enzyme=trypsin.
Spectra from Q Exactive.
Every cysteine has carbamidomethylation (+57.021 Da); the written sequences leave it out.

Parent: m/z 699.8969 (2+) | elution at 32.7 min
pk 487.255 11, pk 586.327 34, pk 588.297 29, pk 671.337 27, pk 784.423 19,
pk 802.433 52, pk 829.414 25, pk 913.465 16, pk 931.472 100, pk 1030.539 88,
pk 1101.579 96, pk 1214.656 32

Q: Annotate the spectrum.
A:
487.255 → y4+
588.297 → y5+ +T
802.433 → y7+ +TL
931.472 → y8+ +E
1030.539 → y9+ +V
1101.579 → y10+ +A
1214.656 → y11+ +L
784.423 → y7-H2O+
913.465 → y8-H2O+

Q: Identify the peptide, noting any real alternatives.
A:
1) ALLAVETLTENPK [99%]

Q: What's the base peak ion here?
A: You are looking at y8+ at m/z 931.472, which corresponds to the last 8 residues (ETLTENPK), charge 1+.

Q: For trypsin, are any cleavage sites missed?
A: There are none.

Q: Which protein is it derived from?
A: Elongation factor Tu, chloroplastic (TUFA, P17745), residues 242 to 254; it is shared, with other genes numbering 2.